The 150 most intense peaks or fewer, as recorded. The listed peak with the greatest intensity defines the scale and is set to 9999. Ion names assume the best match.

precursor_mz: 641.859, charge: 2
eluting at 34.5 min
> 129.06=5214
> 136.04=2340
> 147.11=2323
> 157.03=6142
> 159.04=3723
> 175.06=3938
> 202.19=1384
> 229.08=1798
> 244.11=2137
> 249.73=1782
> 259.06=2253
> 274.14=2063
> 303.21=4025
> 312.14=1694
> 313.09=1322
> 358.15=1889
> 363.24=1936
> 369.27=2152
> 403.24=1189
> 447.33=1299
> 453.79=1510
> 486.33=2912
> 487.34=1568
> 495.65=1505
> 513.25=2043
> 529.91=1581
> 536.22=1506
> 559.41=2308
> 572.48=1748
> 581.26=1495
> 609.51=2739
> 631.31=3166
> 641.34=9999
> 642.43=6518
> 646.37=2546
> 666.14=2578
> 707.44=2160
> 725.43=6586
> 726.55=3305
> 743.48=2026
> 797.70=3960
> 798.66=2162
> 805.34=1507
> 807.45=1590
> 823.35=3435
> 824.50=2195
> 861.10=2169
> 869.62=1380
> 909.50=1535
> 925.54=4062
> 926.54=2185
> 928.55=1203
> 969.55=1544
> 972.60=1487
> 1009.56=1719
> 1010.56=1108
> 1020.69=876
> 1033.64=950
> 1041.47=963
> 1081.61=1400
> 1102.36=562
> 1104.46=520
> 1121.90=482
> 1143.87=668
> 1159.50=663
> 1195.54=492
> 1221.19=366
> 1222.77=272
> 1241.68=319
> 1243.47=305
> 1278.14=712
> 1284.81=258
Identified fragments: y1-H2O at 157.03 | y1 at 175.06 | b2 at 202.19 | b3 at 259.06 | y2 at 303.21 | b4 at 358.15 | y6 2+ at 363.24 | y4-H2O or y9 2+ at 513.25 | y6 at 725.43 | y6 13C at 726.55 | y8 at 925.54 | y8 13C at 926.54 | y10 at 1081.61 | y11 at 1195.54
Ranking:
- SNGVSLPPLDKR, probability 0.99
Modified residues: none
Formula: C55H95N17O18
Calculated monoisotopic mass: 1281.7041 Da
Intensity explained: 27%
Bond coverage: 7 of 11
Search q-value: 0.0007
Organism: Mus musculus
Measured neutral mass: 1281.703 Da

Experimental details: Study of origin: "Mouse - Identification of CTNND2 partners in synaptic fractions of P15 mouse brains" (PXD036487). The sample derives from Mus musculus. Recorded for this sample: strain: Swiss; material: brain synaptic membrane fraction; time: postnatal day 15. Protease for the digest: trypsin. MS2 spectra: HCD, acquired on Orbitrap Fusion. MS2 resolution: low (0.5 m/z tolerance).